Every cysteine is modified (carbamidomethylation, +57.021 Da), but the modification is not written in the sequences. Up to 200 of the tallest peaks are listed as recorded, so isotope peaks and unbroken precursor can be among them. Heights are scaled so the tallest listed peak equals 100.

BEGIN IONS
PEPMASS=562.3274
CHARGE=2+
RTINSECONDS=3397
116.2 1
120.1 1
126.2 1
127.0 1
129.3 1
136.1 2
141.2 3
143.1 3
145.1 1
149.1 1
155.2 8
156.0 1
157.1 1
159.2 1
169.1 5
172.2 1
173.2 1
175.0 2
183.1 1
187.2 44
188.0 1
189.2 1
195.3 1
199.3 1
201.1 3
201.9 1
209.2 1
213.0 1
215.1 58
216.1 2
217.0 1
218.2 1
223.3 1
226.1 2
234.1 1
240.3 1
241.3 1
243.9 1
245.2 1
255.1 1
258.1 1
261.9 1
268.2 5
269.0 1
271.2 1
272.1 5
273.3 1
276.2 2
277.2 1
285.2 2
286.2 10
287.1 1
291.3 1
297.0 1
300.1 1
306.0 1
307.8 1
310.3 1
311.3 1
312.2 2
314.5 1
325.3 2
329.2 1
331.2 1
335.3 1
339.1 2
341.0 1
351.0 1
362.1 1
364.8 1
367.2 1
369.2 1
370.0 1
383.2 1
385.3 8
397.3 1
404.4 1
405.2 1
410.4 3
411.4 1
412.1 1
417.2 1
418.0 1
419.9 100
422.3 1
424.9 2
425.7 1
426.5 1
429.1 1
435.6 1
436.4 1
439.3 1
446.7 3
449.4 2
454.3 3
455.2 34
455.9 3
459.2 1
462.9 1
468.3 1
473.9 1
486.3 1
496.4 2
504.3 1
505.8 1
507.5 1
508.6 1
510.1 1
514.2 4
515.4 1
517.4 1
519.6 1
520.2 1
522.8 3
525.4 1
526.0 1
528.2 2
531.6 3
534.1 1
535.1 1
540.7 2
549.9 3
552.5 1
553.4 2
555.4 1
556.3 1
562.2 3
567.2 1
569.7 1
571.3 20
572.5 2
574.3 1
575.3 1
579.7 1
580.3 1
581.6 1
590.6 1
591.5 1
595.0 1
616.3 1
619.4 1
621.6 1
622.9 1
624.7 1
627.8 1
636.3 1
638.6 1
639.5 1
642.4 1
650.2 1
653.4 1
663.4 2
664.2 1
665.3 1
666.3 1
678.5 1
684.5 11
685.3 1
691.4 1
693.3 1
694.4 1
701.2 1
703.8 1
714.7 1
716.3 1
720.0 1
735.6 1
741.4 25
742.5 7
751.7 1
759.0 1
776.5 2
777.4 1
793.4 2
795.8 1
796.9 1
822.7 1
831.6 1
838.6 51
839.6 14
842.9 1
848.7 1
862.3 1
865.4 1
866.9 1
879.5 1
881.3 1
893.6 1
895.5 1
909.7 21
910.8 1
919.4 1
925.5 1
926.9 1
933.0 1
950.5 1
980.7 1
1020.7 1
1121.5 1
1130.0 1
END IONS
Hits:
- TLAPGLGEIPR - very high, 99%
Molecular formula: C50H86N14O15 | Calculated monoisotopic mass: 1122.6397 Da | Precursor mass error: +0.5 ppm | Neutral mass: 1122.640 Da | Order taken from the database: T1-L2
Identified fragments: 175.0 (y1); 272.1 (y2); 385.3 (y3); 514.2 (y4); 571.3 (y5); 684.5 (y6); 741.4 (y7); 838.6 (y8); 419.9 (y8(2+)); 909.7 (y9); 455.2 (y9(2+)); 215.1 (b2); 286.2 (b3); 268.2 (b3-H2O); 187.2 (a2); 572.5 (y5+i); 685.3 (y6+i); 742.5 (y7+i); 839.6 (y8+i); 910.8 (y9+i)

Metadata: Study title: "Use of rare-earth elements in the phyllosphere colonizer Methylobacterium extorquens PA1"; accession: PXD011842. Species sampled: Methylorubrum extorquens PA1. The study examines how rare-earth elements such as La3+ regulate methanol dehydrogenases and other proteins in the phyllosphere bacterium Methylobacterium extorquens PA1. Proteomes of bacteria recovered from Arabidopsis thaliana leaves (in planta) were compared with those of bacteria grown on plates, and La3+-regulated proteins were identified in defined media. The protease here was trypsin. The peptide ions were fragmented by HCD; the mass spectrometer was Orbitrap Fusion. Fragments were measured at unit resolution, so match them within 0.5 m/z.